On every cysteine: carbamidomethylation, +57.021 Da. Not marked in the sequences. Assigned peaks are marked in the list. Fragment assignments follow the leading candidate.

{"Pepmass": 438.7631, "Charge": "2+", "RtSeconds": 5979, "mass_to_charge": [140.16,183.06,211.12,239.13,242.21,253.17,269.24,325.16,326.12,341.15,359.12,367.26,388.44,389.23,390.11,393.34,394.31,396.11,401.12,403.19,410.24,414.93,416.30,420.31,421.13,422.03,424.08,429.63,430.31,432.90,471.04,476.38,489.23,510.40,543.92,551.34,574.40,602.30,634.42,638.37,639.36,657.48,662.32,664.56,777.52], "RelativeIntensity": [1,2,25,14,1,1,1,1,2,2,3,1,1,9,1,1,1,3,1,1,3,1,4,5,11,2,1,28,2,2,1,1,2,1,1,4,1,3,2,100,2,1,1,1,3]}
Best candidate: none found
Precursor neutral mass: 875.512 Da

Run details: Material from Bacillus subtilis subsp. subtilis str. 168 was analysed. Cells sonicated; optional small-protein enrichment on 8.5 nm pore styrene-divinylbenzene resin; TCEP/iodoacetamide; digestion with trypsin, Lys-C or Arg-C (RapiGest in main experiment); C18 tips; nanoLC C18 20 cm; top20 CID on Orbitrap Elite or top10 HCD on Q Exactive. enzyme=trypsin. Fragmentation by CID. The fragment scans are low resolution (about ±0.5 m/z).